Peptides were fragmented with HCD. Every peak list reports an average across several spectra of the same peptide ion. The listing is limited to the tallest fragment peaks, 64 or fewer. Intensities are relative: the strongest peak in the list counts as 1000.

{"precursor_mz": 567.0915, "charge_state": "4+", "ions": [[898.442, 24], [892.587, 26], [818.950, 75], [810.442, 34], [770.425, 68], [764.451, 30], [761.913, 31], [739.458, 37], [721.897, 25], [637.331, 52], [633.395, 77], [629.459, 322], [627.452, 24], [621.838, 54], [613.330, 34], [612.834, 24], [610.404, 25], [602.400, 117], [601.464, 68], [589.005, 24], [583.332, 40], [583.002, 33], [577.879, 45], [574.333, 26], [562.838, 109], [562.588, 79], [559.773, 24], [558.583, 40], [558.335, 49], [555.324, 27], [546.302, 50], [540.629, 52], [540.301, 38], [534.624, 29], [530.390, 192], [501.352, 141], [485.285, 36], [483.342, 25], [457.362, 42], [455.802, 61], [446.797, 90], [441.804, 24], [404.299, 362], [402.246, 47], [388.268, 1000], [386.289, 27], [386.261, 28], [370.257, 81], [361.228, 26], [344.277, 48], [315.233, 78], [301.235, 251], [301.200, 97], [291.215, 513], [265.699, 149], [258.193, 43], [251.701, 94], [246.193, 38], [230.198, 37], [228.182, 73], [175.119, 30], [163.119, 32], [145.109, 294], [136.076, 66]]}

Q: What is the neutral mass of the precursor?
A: 2264.337 Da, which is the difference m/z − 1.00728 multiplied by 4.

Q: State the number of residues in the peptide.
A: 16 amino acid residues.

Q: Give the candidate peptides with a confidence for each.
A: {"(+144.10)-LK(+144.10)VPPSINQFNHTLPK(+144.10)": "99%"}

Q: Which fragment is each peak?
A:
  145.109 whole tag
  230.198 a1
  258.193 b1
  265.699 b2++
  291.215 y1
  315.233 b3++
  361.228 y5-H2O++
  370.257 y2-H2O
  388.268 y2
  446.797 b6-H2O++
  455.802 b6++
  483.342 y3-H2O
  501.352 y3
  530.390 b2
  546.302 y13+++
  555.324 b12+++
  562.588 p-H2O++++
  562.838 p-NH3++++
  589.005 b13+++
  601.464 a3
  602.400 y4
  612.834 y9-H2O++
  613.330 y9-NH3++
  621.838 y9++
  629.459 b3
  633.395 b9++
  637.331 internal-PPSINQ
  721.897 y11++
  739.458 y5
  761.913 y12-NH3++
  770.425 y12++
  810.442 y13-NH3++
  818.950 y13++
  892.587 b6-H2O

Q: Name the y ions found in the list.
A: y1, y2, y3, y4, y5, y9, y11, y12 and y13.